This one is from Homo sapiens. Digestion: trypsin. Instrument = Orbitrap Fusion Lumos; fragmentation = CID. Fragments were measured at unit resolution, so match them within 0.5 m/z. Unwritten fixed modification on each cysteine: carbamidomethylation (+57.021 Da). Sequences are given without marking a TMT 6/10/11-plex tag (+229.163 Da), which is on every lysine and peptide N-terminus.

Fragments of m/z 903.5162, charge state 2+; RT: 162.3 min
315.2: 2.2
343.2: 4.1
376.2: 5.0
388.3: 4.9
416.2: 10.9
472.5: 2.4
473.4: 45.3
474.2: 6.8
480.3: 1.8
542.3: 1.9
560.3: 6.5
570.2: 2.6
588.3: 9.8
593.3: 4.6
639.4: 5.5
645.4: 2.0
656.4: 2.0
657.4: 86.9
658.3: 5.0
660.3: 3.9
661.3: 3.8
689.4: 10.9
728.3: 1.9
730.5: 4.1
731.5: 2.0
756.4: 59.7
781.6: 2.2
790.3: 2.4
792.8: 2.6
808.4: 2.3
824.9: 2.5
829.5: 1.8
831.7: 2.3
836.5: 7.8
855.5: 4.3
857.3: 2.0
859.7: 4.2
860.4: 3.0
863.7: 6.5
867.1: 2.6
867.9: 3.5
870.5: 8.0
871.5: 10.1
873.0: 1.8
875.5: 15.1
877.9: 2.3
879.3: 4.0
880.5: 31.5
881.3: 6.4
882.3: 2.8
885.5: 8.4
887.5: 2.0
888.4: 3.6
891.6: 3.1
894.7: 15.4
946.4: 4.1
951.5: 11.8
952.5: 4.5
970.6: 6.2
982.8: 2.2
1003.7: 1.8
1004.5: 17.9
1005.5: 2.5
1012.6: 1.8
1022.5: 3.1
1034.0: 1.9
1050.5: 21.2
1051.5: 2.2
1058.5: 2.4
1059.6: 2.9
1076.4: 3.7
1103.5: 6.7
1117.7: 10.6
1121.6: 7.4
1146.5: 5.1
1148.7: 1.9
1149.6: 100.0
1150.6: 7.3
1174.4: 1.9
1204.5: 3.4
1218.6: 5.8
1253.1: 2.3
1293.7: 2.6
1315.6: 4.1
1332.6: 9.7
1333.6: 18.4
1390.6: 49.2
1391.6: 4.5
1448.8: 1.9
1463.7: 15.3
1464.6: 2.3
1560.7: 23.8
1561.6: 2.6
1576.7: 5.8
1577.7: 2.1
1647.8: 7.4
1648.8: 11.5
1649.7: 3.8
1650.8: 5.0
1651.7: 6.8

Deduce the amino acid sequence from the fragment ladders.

The neutral mass is 1805.018 Da for the 2+ precursor at m/z 903.5162.

y fragments, read from the C-terminus, starting with one water and one proton (19.018):
y1 376.2: +357.2 = K(+229.16)
y2 473.4: +97.2 = P
y4 657.4: +184.0 = a gap that may be A + L/I, or P + S (this step gives no order)
y5 756.4: +99.0 = V
y6 855.5: +99.1 = V
y7 970.6: +115.1 = maybe D
y8 1117.7: +147.1 = F
y10 1332.6: +214.9 = a gap that may be N + T, or Q + S (this step gives no order)
y11 1463.7: +131.1 = M
Delta mass, final y ion to intact peptide (MH+): 342.3 = L/I with the terminal +229.16

b series, N-terminal residue first, counted from a proton (1.007):
b1 343.2: +342.2 = L/I with the terminal +229.16
b2 474.2: +131.0 = M
b3 588.3: +114.1 = N
b4 689.4: +101.1 = T
b5 836.5: +147.1 = F
b6 951.5: +115.0 = maybe D
b7 1050.5: +99.0 = V
b8 1149.6: +99.1 = V
b10 1333.6: +184.0 = a gap that may be A + L/I, or P + S (this step gives no order)
From the end of the b ladder to the whole peptide (MH+, less water): 454.4 = a gap that may be K(+229.16) + P (this step gives no order)

These steps get as far as LMNTF[115.0 Da]VV[184.0 Da]PK, leaving the gaps open. I and L are not distinguished.

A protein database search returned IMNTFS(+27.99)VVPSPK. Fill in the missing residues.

S(+27.99) weighs 115.027, for the gap of 115.0.
PS weighs 184.085, for the gap of 184.0.
The peptide's calculated mass is 1805.016 Da.

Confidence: probable
Peaks accounted for:
  315.2 a1
  343.2 b1
  376.2 y1
  473.4 y2
  474.2 b2
  542.3 y3-H2O
  570.2 b3-H2O
  588.3 b3
  639.4 y4-H2O
  657.4 y4
  658.3 y4 iso1
  689.4 b4
  756.4 y5
  808.4 a5
  836.5 b5
  855.5 y6
  894.7 prec-H2O^2
  951.5 b6
  970.6 y7
  1022.5 a7
  1050.5 b7
  1051.5 b7 iso1
  1117.7 y8
  1121.6 a8
  1149.6 b8
  1150.6 b8 iso1
  1332.6 y10
  1333.6 b10
  1463.7 y11
  1464.6 y11 iso1